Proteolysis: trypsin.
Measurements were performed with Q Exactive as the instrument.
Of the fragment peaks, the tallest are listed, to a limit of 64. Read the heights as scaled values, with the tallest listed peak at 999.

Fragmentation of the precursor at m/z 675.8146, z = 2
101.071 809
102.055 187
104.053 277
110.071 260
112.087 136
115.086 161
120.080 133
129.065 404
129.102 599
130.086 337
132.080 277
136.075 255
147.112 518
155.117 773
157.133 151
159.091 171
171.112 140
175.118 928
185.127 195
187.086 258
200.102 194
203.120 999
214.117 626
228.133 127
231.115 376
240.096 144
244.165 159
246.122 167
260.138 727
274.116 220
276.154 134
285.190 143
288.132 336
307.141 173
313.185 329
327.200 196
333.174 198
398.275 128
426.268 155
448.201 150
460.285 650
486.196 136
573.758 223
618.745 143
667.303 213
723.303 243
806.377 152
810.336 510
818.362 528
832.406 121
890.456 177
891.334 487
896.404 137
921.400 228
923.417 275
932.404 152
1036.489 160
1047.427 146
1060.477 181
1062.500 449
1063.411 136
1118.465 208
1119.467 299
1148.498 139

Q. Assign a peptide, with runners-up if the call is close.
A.
- SWRDAC(cam)DTALR (high, 99%)

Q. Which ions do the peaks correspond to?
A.
mz,ion
112.087,R-NH3 immonium
159.091,W immonium
175.118,y1
246.122,a2
274.116,b2
460.285,y4
667.303,precursor-NH3++
806.377,y7
891.334,b7
921.400,y8
1060.477,y9-NH3
1063.411,b9
Further peaks fit a co-eluting peptide: VMADNPSWDGEK (2+, m/z 674.80): y1 147.112, b2 231.115, y2 276.154, y3 333.174, y4 448.201, y7 818.362, y8 932.404, y9 1047.427, y10 1118.465